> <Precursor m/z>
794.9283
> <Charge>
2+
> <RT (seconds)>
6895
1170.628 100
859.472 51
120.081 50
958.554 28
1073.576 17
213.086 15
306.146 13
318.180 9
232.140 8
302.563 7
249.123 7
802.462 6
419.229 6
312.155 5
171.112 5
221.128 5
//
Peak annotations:
232.140: y2
802.462: y7
859.472: y8
958.554: y9
1073.576: y10
1170.628: y11
171.112: b2
318.180: b3
419.229: b4
213.086: int(PD)
221.128: int(FT-CO)
249.123: int(FT)
306.146: int(GFT)
312.155: int(PDV)
120.081: imm(F)
Plausible peptides:
  IGFTPDVGGTWLLGR - fairly confident, 95%
Modified residues: none | Molecular formula: C74H113N19O20 | Calculated monoisotopic mass: 1587.8409 Da | Error: +0.7 ppm | Cleavages seen: 8 of 14 | Order not fixed by the main ion series: I1-G2, G9-L13, G14-R15

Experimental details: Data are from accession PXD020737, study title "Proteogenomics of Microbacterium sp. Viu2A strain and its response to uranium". Organism of origin: Microbacterium sp. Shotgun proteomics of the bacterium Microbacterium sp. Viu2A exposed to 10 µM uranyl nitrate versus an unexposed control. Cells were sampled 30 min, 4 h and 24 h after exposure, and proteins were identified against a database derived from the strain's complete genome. Sample conditions: strain: Viu2A. Digest: trypsin. Recorded on Q Exactive HF.